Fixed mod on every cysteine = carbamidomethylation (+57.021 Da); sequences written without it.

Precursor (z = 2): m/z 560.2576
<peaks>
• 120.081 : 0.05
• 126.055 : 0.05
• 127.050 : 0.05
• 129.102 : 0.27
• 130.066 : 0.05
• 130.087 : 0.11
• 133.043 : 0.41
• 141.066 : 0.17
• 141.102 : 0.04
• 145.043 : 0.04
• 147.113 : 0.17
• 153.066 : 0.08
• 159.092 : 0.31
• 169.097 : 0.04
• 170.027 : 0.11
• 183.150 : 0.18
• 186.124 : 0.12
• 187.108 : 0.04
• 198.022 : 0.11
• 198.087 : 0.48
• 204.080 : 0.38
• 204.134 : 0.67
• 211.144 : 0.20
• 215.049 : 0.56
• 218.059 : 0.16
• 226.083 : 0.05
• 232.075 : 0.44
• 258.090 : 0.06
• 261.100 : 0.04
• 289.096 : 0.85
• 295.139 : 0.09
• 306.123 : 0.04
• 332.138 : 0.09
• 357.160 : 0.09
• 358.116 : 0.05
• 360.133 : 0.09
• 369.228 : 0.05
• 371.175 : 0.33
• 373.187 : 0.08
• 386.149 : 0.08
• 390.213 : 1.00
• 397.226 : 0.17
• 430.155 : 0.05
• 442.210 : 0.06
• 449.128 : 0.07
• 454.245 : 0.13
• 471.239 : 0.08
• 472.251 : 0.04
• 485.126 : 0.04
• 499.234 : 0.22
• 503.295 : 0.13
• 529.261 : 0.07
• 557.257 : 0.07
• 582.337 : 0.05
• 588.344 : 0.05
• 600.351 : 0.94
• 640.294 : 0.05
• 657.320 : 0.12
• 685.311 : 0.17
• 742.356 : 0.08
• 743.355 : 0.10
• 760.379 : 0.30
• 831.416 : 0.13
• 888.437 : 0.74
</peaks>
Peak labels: y1-H2O (129.102) | y1-NH3 (130.087) | imm. C(cam) (133.043) | y1 (147.113) | imm. W (159.092) | internal-PL-CO (183.150) | y2-H2O (186.124) | y2-NH3 (187.108) | a2 (204.080) | y2 (204.134) | internal-PL (211.144) | internal-CG (218.059) | b2 (232.075) | internal-CP (258.090) | a3 (261.100) | b3 (289.096) | a4 (332.138) | b4 (360.133) | internal-CPL (371.175) | y3-NH3 (373.187) | internal-GACP (386.149) | y3 (390.213) | internal-PLW (397.226) | internal-ACPL (442.210) | internal-CGAC (449.128) | internal-PLWG (454.245) | y4 (503.295) | internal-CPLW (557.257) | y5 (600.351) | y6-NH3 (743.355) | y6 (760.379) | y7 (831.416) | y8 (888.437)
Match: ACGACPLWGK
Confidence in the match: almost certain, 99%
Modifications: only the fixed ones | Theoretical neutral mass: 1118.5001 Da | Error: +0.5 ppm | Share of listed intensity explained: 74% | Backbone bonds with an ion: 8 of 9 | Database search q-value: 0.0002 | Protein match: Complement component C7 (C7, P10643) | Location: 772-781 | Stretches of unproven order: A1-C2

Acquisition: This one is from Homo sapiens. Serum diluted in 8 M urea, reduced (DTT), alkylated (IAA), trypsin digested, SepPak desalted; 500 ng on EASY-nLC 1200 with 40 cm C18 column, Q Exactive HF, data-dependent top-15 HCD. Sample conditions: material: serum; clinical group: HLA-conferred type 1 diabetes risk; time: time of delivery. Protease: trypsin. Spectra were recorded on Q Exactive HF using HCD fragmentation.